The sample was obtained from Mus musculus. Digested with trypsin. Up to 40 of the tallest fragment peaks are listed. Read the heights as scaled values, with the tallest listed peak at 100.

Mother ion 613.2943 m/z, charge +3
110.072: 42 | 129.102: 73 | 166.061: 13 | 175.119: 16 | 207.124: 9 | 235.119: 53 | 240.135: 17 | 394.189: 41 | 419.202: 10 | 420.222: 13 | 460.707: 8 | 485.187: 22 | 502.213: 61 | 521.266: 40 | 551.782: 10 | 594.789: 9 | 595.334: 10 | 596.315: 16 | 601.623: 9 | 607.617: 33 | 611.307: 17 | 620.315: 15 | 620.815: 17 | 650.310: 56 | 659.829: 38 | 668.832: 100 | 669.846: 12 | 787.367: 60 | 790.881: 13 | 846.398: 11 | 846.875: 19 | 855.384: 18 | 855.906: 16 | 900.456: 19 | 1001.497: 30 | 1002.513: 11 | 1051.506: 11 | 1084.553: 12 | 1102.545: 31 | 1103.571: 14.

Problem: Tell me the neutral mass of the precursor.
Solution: 1836.861 Da. Working: subtract the proton mass 1.00728 from the m/z, then multiply by 3.

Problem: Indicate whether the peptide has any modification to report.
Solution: No, none to report.

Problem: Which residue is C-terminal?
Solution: Arginine, symbol R.

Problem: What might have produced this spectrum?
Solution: KEEDPHTTLHETASSR - firm, 99%

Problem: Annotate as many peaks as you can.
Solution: 668.832 [y12^2+], 502.213 [b4], 787.367 [y7], 650.310 [y6], 235.119 [internal-PH], 110.072 [immonium H], 394.189 [y7^2+], 521.266 [y5], 659.829 [y12-H2O^2+], 607.617 [p-NH3^3+], 1102.545 [y10], 1001.497 [y9], 485.187 [b4-NH3], 846.875 [y15-NH3^2+], 900.456 [y8], 855.384 [y15^2+], 620.815 [y11^2+ M+1], 240.135 [b2-H2O], 611.307 [y11-H2O^2+], 175.119 [y1], 620.315 [y11^2+], 790.881 [y14^2+], 420.222 [y4], 1084.553 [y10-H2O], 846.398 [y15-H2O^2+], 1051.506 [b9], 551.782 [y10^2+], 207.124 [internal-PH-CO], 594.789 [b10^2+], 460.707 [b8-H2O^2+]